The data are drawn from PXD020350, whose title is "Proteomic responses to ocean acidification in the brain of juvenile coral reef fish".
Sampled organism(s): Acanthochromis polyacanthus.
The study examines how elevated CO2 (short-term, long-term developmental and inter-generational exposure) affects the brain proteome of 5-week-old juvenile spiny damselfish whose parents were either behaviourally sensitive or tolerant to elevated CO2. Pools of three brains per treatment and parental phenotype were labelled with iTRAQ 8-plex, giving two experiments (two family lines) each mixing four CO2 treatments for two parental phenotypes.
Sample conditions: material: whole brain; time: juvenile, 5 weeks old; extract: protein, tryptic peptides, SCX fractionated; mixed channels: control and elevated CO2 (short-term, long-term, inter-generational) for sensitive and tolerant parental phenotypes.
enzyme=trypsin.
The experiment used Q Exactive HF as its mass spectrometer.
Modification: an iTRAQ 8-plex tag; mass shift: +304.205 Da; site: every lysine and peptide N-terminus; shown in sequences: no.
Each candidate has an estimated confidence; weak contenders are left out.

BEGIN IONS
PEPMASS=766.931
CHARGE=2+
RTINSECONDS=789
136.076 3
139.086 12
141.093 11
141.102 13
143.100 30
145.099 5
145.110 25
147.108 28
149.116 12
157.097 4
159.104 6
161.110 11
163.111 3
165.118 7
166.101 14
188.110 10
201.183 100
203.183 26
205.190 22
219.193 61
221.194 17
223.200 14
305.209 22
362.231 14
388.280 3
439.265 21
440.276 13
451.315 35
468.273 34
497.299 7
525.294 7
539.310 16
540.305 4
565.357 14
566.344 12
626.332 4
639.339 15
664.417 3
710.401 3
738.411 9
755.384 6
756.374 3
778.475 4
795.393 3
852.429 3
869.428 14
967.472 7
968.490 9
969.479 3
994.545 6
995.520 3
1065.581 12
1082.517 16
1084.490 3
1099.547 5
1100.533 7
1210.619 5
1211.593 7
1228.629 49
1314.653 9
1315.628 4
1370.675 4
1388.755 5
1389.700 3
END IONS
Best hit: YASENVNK (0.99)
Calculated monoisotopic mass: 1531.8456 Da
Share of listed intensity explained: 22%
Backbone bonds with an ion: 6 of 7
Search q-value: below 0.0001
Residues whose order the peaks leave open: S3-E4
Interpreted peaks: 451.315 y_1; 565.357 y_2; 664.417 y_3; 778.475 y_4; 994.545 y_6; 1065.581 y_7; 468.273 b_1; 539.310 b_2; 755.384 b_4; 869.428 b_5; 968.490 b_6; 440.276 a_1; 136.076 Y immonium; 305.209 whole tag